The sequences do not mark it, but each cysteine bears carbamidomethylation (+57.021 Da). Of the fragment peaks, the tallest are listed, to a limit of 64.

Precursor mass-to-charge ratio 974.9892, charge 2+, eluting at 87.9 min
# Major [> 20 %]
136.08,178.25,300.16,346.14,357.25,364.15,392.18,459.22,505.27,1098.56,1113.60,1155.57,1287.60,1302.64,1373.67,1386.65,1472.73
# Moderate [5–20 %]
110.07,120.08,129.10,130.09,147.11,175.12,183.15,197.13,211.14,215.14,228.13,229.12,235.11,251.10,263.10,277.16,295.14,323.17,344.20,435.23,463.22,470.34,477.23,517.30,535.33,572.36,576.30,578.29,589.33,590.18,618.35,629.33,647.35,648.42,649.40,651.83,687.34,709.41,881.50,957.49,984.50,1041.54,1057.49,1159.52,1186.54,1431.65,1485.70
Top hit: DFTLVAFGGGGSMHAAALAR - 99%
Modified residues: none
Formula: C86H133N25O25S
Monoisotopic mass: 1947.9625 Da
Error: +0.7 ppm
Matched intensity: 47%
Measured neutral mass: 1947.964 Da
Residues the ladder does not order: D1-F2, G11-M13, A15-A19
What each peak is:
ion	m/z
y1	175.12
y6	572.36
y7	709.41
y10	984.50
y11	1041.54
y12	1098.56
y13	1155.57
y13 2+	578.29
y14	1302.64
y14 2+	651.83
y15	1373.67
y15 2+	687.34
y16	1472.73
b2	263.10
b3	364.15
b4	477.23
b5	576.30
b6	647.35
b3-H2O	346.14
b4-H2O	459.22
b6-H2O	629.33
a2	235.11
internal-TL-H2O	197.13
internal-TL	215.14
H immonium	110.07
F immonium	120.08

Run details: Sample from Moorella thermoacetica ATCC 39073. Conditions of this sample: strain: ATCC 39073. Digestion protease: trypsin. Fragmentation: HCD; instrument: Orbitrap Fusion Lumos.